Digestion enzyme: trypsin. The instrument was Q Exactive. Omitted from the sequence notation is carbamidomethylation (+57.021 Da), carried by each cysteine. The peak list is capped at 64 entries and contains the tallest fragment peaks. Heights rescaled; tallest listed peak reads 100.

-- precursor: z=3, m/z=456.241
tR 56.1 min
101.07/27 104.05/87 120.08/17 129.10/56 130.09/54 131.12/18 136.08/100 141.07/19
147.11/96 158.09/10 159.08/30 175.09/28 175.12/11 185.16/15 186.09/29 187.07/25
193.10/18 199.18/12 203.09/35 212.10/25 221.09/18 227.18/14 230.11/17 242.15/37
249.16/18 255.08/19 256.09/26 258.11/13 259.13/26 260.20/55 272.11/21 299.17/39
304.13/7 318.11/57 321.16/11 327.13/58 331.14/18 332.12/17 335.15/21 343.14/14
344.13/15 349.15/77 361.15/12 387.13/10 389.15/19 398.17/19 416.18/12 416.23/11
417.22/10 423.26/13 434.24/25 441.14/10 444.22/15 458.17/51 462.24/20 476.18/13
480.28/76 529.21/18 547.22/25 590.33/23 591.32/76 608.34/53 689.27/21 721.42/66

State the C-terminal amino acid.
K (lysine).

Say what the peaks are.
mz,ion
136.08,immonium Y
147.11,y1
104.05,immonium M
349.15,int. QGY
591.32,y5-NH3
480.28,y4
721.42,y6
318.11,b3
129.10,y1-H2O
260.20,y2
130.09,y1-NH3
608.34,y5
458.17,b5-H2O
299.17,int. IQG
242.15,int. IQ
203.09,b2
159.08,int. AS
186.09,int. QG
175.09,a2
101.07,immonium Q
547.22,b6
187.07,int. AD
212.10,int. ASA-H2O
462.24,int. IQGY
389.15,b4
141.07,int. AS-H2O
221.09,int. GY
529.21,b6-H2O
193.10,int. GY-CO
230.11,int. ASA
423.26,y3
258.11,int. ADA
476.18,b5
361.15,a4
158.09,int. QG-CO

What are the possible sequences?
MADASAVIQGYIK
Certainty: near certain
Next best: none close

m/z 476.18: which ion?
m/z: 476.18 | Ion: b5 | Description: the first 5 residues (MADAS), charge 1+

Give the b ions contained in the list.
b2, b3, b4, b5 and b6.